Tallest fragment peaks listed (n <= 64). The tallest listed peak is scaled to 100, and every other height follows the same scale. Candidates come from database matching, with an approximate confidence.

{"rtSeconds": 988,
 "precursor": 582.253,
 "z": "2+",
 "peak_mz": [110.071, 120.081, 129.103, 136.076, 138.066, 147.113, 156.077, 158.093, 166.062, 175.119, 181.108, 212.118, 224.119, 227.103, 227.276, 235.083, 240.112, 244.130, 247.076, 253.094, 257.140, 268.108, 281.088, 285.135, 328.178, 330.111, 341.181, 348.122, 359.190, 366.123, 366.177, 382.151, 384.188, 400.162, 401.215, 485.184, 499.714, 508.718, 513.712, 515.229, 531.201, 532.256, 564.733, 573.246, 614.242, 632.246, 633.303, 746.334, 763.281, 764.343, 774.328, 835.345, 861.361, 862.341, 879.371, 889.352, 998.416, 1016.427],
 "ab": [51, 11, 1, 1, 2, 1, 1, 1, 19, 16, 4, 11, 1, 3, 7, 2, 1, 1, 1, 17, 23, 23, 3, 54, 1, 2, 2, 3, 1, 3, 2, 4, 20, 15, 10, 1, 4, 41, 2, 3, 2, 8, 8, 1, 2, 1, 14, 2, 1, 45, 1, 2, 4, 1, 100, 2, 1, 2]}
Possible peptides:
1. FHDMTMPER	confident
Formula: C49H74N14O15S2 | Calculated monoisotopic mass: 1162.4899 Da | Matched intensity: 81% | Cleavages seen: 7 of 8 | Cleavage: one end was not made by the enzyme
Labelled peaks: 879.371 is y7; 285.135 is b2; 110.071 is Imm-H; 764.343 is y6; 508.718 is y8 2+; 257.140 is a2; 384.188 is y3-NH3; 253.094 is internal-HD; 175.119 is y1; 400.162 is b3; 633.303 is y5; 120.081 is Imm-F; 401.215 is y3; 532.256 is y4; 382.151 is b6 2+; 861.361 is y7-H2O; 499.714 is y8-H2O 2+; 515.229 is y4-NH3; 348.122 is internal-DMT; 227.103 is internal-PE; 1016.427 is y8; 746.334 is y6-H2O; 531.201 is b4; 330.111 is internal-DMT-H2O; 614.242 is b5-H2O; 158.093 is y1-NH3; 573.246 is precursor-H2O 2+; 862.341 is y7-NH3; 485.184 is internal-HDMT; 998.416 is y8-H2O; 632.246 is b5; 247.076 is internal-DM

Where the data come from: Cleavage enzyme: trypsin. Frag. method: HCD.